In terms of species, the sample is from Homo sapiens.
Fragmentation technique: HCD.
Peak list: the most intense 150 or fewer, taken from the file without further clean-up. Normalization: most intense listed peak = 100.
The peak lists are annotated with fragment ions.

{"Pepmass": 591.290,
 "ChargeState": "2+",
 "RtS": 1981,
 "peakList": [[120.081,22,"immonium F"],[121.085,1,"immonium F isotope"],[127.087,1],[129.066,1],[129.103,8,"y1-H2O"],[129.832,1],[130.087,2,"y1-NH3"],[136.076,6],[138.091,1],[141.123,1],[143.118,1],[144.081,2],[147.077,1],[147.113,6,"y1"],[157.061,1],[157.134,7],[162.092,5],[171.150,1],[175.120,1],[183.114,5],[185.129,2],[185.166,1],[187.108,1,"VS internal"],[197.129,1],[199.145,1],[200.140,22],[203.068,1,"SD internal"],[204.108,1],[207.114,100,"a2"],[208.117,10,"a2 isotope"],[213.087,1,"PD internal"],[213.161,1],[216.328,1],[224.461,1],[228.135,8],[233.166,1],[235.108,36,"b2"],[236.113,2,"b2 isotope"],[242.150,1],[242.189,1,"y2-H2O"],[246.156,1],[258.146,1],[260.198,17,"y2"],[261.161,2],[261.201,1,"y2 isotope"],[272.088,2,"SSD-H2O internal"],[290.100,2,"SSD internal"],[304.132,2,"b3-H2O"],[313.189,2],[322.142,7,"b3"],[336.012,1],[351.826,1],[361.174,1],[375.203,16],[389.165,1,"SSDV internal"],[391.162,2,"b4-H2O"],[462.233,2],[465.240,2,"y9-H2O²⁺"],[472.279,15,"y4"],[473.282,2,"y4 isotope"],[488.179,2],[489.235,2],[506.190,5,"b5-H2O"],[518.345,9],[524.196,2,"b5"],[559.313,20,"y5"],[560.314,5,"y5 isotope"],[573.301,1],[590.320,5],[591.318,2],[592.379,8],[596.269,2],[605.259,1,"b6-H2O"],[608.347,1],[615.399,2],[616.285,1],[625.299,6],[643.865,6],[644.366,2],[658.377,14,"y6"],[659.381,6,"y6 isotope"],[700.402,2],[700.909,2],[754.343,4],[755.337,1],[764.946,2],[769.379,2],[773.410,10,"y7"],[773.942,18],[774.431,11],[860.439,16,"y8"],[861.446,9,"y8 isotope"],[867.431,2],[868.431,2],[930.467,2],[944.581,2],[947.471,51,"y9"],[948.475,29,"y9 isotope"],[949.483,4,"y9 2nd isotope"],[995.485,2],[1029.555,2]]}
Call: SFSSDVSPDIK
ID confidence: confident
Alternatives: none in contention
Mods: none
Matched intensity: 67%
Stretches of unproven order: S1-F2, P8-D9